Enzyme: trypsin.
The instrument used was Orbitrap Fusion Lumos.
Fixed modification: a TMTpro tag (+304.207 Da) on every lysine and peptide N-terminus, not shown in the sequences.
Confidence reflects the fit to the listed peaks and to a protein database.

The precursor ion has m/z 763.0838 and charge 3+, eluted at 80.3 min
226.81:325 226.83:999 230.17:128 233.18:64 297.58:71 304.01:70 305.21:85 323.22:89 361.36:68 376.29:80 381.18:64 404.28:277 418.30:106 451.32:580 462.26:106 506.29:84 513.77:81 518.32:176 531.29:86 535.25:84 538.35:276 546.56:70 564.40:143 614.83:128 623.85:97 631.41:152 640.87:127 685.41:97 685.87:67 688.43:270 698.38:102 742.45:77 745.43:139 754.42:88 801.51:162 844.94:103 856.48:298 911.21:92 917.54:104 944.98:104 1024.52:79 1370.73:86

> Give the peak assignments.
y1 (451.32), y2 (538.35), y4 (742.45), y6 (856.48), b1 (404.28), b2 (518.32), b3 (631.41), b4 (688.43), b5 (801.51), a1 (376.29), whole tag (305.21)

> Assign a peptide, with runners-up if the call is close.
VNLGLDNNTWGGGFSK
P(correct): 0.99

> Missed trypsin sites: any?
None.

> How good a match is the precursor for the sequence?
Theoretical m/z 763.0824; mass error +1.8 ppm.

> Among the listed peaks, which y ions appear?
y1, y2, y4 and y6.

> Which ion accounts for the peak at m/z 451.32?
m/z 451.32 = y1; the last residue (K), charge 1+.